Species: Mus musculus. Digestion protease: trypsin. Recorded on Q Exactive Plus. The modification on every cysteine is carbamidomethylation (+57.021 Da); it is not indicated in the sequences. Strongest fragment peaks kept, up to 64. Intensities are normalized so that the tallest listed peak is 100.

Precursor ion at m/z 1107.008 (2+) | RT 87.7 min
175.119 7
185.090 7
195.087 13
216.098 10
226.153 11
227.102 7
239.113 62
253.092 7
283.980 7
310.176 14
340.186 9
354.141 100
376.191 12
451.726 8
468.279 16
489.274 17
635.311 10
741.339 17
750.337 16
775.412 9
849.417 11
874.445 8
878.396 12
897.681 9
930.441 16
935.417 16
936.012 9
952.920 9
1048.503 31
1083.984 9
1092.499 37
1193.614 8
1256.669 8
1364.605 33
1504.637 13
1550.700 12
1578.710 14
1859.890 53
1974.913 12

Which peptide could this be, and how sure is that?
{"THDPLADVSNDLGHSTQDYK": "99%"}

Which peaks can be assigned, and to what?
195.087 [internal-GH]; 239.113 [b2]; 253.092 [internal-HD]; 310.176 [y2]; 354.141 [b3]; 635.311 [b6]; 741.339 [y6]; 750.337 [b7]; 849.417 [b8]; 878.396 [y7]; 930.441 [y17^2]; 935.417 [y8]; 1048.503 [y9]; 1364.605 [y12]; 1578.710 [y14]; 1859.890 [y17]; 1974.913 [y18]

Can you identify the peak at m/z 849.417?
What appears at m/z 849.417 is b8, namely the first 8 residues (THDPLADV), charge 1+.